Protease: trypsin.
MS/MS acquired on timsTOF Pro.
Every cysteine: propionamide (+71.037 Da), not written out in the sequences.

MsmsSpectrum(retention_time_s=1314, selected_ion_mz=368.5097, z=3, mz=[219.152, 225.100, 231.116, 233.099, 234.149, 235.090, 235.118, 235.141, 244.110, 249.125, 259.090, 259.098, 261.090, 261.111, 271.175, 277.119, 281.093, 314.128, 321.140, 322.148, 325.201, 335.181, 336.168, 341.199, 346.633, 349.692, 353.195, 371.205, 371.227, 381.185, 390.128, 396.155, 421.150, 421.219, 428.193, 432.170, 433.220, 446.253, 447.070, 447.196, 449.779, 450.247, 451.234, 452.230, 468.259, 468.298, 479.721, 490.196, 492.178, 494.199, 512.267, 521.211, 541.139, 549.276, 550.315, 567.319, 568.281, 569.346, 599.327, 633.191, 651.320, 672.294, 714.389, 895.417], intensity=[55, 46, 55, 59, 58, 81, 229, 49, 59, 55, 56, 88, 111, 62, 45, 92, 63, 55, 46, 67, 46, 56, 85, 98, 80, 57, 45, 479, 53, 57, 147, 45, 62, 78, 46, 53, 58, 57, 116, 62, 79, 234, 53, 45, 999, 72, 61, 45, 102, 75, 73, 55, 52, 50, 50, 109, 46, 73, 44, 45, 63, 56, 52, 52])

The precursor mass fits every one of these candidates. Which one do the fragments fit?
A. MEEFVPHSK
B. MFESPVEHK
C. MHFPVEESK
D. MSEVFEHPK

A, that is, MEEFVPHSK.

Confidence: 99%
Annotation: [(225.100, "int. HS"), (233.099, "a2"), (234.149, "y2"), (235.118, "int. PH"), (249.125, "int. EF-CO"), (259.090, "int. EE"), (261.090, "b2"), (277.119, "int. EF"), (353.195, "y3-H2O"), (371.205, "y3"), (390.128, "b3"), (421.219, "int. VPHS"), (450.247, "y4-H2O"), (451.234, "y4-NH3"), (468.259, "y4"), (567.319, "y5"), (714.389, "y6")]